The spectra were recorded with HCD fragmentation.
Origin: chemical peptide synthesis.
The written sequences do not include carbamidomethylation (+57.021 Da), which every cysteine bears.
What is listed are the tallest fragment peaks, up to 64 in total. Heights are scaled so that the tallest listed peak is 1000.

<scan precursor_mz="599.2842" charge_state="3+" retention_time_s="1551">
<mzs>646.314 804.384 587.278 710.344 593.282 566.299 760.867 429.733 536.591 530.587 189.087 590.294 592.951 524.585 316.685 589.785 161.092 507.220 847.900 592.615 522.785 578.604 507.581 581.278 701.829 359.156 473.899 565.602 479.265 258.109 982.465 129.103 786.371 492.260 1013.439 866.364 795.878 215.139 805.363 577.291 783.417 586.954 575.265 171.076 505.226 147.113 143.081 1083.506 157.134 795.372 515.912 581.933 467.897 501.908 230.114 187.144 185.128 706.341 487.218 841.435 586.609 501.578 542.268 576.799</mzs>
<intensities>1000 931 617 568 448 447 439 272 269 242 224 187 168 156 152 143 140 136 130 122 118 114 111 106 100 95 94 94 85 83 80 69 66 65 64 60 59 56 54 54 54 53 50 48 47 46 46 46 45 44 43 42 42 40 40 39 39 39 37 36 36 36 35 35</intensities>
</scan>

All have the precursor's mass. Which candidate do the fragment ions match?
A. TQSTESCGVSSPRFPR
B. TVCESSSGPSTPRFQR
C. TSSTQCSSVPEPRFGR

The peptide is TSSTQCSSVPEPRFGR (C). Count the b and y ions that match: 2 for A, 1 for B and 12 for C.

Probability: 99%
Assignments: y5++ (316.685) | y7++ (429.733) | y8++ (479.265) | y9++ (522.785) | y10++ (566.299) | y11++ (646.314) | y12++ (710.344) | y13++ (760.867) | y13+++ (507.581) | y14++ (804.384) | y14+++ (536.591) | y15++ (847.900) | y15+++ (565.602) | b2+ (189.087) | b5+ (505.226) | y7-NH3+ (841.435) | y12-NH3++ (701.829) | y14-H2O++ (795.372) | b2-H2O+ (171.076) | b3-H2O+ (258.109) | b4-H2O+ (359.156) | b5-H2O+ (487.218) | a2+ (161.092) | p-H2O+++ (593.282) | int. TQ (230.114) | y14-H2O++ M+1 (795.878)